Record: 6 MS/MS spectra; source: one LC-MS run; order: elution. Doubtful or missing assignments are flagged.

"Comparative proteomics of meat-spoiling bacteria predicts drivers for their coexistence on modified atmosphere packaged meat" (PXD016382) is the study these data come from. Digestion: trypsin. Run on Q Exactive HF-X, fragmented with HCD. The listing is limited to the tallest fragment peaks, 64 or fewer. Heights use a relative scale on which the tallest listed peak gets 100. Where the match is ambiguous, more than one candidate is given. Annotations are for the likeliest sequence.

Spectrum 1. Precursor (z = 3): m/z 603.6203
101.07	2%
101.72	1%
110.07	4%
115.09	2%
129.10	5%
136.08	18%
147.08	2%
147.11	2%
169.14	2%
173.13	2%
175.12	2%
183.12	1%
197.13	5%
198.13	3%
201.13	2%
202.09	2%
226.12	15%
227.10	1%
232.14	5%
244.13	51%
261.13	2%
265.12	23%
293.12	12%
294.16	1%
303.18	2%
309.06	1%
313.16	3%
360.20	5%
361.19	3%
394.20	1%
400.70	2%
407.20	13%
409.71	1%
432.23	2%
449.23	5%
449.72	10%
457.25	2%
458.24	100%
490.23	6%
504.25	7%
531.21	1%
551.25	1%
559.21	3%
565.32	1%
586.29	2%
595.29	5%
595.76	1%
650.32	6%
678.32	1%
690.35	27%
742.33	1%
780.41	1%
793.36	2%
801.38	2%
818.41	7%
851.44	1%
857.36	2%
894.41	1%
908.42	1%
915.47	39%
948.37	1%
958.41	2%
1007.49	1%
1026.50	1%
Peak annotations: immonium Y = 136.08, a2+ = 129.10, y5+ = 595.29, immonium H = 110.07, y3+ = 303.18, y7+ = 857.36, y4+ = 432.23, y1+ = 175.12, y8+ = 958.41, y7-CH4SO+ = 793.36, immonium Q = 101.07, y6+ = 742.33, b8+ = 780.41, y8-CH4SO+ = 894.41, b9+ = 851.44, b3+ = 294.16, b6+ = 565.32
Candidates:
* GVHTLGSQATDM(ox)YEGAR (90%)

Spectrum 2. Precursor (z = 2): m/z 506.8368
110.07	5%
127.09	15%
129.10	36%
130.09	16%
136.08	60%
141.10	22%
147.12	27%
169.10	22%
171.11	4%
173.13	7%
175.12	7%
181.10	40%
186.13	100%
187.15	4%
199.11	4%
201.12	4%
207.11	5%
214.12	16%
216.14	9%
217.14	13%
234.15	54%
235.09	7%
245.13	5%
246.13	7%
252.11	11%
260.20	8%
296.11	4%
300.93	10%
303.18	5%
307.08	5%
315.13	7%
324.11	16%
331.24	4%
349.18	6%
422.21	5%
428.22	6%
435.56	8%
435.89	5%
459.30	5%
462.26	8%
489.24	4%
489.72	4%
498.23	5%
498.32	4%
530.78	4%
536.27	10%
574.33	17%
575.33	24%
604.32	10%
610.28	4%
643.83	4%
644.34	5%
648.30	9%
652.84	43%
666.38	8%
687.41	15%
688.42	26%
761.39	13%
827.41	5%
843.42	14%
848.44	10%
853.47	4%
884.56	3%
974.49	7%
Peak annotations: y1+ = 147.12, y1-NH3+ = 130.09, y2+ = 260.20, precursor-NH3++ = 498.32, y8+ = 884.56
Candidates:
* KANLNVLIK (90%)

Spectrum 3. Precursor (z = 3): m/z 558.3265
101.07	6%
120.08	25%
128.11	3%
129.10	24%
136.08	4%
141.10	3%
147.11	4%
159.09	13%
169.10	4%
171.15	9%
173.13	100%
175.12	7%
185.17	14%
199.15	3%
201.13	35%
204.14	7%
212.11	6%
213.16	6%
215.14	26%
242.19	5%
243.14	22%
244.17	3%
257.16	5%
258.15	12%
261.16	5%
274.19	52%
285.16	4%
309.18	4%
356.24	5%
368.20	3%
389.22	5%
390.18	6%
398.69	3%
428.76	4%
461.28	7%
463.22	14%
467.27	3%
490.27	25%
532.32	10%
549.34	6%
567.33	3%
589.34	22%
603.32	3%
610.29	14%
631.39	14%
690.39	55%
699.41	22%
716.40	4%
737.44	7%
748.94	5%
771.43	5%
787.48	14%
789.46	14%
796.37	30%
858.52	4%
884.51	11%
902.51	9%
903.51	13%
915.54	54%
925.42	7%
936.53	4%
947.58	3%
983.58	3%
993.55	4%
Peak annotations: y6+ = 690.39, y2+ = 274.19, immonium F = 120.08, y4+ = 490.27, y5+ = 589.34, y7+ = 789.46, b8+ = 884.51, b7+ = 737.44, y1+ = 175.12, y2-NH3+ = 257.16, y3+ = 389.22, b3+ = 356.24, b2+ = 242.19, y9+ = 993.55, internal NLG = 285.16, y8+ = 936.53, b5+ = 567.33, b9+ = 983.58
Candidates:
* LKNPNLGFVTVTDVR (99%)

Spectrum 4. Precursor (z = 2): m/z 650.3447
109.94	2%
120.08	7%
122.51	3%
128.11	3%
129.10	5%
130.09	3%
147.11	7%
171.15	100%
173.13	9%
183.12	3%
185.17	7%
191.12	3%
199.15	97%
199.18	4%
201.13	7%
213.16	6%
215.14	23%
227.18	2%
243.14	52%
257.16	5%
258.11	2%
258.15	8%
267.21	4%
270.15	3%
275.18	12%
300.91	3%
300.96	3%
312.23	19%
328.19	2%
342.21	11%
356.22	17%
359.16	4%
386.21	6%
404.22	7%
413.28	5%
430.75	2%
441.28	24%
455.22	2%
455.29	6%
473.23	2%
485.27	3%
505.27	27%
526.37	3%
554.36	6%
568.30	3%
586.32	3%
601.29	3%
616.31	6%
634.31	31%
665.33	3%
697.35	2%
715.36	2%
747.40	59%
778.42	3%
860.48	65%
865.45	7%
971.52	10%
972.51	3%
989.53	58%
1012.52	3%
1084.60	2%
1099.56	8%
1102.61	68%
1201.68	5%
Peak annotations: a2+ = 173.13, y9+ = 1099.56, b2+ = 201.13, y1+ = 147.11, immonium F = 120.08, y7+ = 865.45, y1-H2O+ = 129.10, b3-H2O+ = 270.15, y8+ = 1012.52, b2-H2O+ = 183.12, y6+ = 778.42, y5+ = 665.33, y1-NH3+ = 130.09
Candidates:
* VTSFSLQEFNK (90%)
Likely also present: VVIEIIETEQK/2 at m/z 650.88, with b2+ = 199.15, y2+ = 275.18, b3+ = 312.23, y3+ = 404.22, b4+ = 441.28, y4+ = 505.27, b5+ = 554.36, y5+ = 634.31, y6+ = 747.40, y7+ = 860.48, y8+ = 989.53, y9+ = 1102.61, y10+ = 1201.68

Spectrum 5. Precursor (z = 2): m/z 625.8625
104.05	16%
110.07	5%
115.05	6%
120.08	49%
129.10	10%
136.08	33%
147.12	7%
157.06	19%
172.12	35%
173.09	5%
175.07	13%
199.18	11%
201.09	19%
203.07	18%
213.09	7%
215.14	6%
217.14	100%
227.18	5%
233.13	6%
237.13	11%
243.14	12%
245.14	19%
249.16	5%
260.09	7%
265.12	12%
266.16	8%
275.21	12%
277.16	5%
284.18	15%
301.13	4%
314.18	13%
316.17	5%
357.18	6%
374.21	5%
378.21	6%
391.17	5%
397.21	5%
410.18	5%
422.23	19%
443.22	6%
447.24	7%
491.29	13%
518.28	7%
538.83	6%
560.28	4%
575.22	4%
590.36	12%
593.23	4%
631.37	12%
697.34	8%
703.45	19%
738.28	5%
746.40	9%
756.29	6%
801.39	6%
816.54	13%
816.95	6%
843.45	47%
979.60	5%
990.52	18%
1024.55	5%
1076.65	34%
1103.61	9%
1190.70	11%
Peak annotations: immonium F = 120.08, a2+ = 199.18, y1+ = 147.12, y9+ = 1024.55, b2+ = 227.18
Candidates:
* LIELTNFVSSK (60%)

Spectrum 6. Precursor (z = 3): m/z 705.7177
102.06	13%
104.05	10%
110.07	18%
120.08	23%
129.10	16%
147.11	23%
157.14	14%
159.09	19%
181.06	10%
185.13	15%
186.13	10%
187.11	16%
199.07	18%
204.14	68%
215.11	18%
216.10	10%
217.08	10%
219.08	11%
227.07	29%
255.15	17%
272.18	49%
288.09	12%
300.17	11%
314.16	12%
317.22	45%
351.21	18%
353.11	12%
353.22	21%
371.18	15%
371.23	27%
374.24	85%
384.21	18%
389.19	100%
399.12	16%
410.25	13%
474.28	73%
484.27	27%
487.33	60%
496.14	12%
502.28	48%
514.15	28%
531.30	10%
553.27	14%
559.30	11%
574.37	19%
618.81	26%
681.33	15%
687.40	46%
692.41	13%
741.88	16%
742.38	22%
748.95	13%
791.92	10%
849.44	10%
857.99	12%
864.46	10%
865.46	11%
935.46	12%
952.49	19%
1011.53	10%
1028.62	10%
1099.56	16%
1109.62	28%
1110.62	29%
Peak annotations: b2+ = 215.11, a2+ = 187.11, y13++ = 692.41, y14++ = 748.95, immonium E = 102.06, y16++ = 857.99, y9+ = 1028.62, immonium M = 104.05
Candidates:
* VDGESMINAGILDGDKLIVR (90%)
Likely also present: EDGDDVFVHFSAIQSDGFK/3 at m/z 705.00, with y1+ = 147.11, y3+ = 351.21, y5+ = 553.27, y6+ = 681.33, y8+ = 865.46, y9+ = 952.49, y10+ = 1099.56